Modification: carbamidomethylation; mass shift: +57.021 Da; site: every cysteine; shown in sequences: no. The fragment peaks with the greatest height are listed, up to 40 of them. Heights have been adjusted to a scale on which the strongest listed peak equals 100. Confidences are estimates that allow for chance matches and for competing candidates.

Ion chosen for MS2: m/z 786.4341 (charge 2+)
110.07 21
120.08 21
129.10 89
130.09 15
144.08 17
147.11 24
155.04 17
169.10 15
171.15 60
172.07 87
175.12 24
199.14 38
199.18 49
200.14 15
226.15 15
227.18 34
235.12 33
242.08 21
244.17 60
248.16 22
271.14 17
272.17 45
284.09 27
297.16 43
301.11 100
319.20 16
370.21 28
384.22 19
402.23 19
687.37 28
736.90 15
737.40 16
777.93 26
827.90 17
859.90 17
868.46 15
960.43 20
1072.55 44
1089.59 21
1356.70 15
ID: VVGNIGFEQVTRPR (90%)
Elemental formula: C69H114N22O20; Precursor mass error: -2.8 ppm; Cleavages seen: 6 of 13; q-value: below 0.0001; Organism: Aliivibrio salmonicida; Order not fixed by the main ion series: G3-N4, G6-R12
Annotated peaks: y1+ at 175.12; y2+ at 272.17; y9+ at 1089.59; y12++ at 687.37; y13++ at 736.90; b2+ at 199.14; b4+ at 370.21; y7-NH3+ at 868.46; y9-NH3+ at 1072.55; y12-NH3+ at 1356.70; a2+ at 171.15; prec-NH3++ at 777.93; internal VGN at 271.14; internal VGNI at 384.22; imm(F) at 120.08; y13++ isotope at 737.40

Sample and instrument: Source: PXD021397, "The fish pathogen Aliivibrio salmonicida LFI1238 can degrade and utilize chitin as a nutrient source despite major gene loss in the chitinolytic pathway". The sample was taken from Aliivibrio salmonicida LFI1238. The study tests whether the fish pathogen Aliivibrio salmonicida LFI1238 can degrade and use chitin despite gene decay in its chitinolytic pathway. Proteomics was done on cultures grown on beta-chitin as the sole carbon source, split into supernatant, cell pellet and substrate-bound fractions, to detect the chitinase and lytic polysaccharide monooxygenases. Recorded for this sample: strain: LFI1238; medium: minimal medium with 1% beta-chitin as sole carbon source; time: mid-exponential phase. Digest: trypsin. The measurements used Q Exactive as the mass spectrometer and HCD for fragmentation.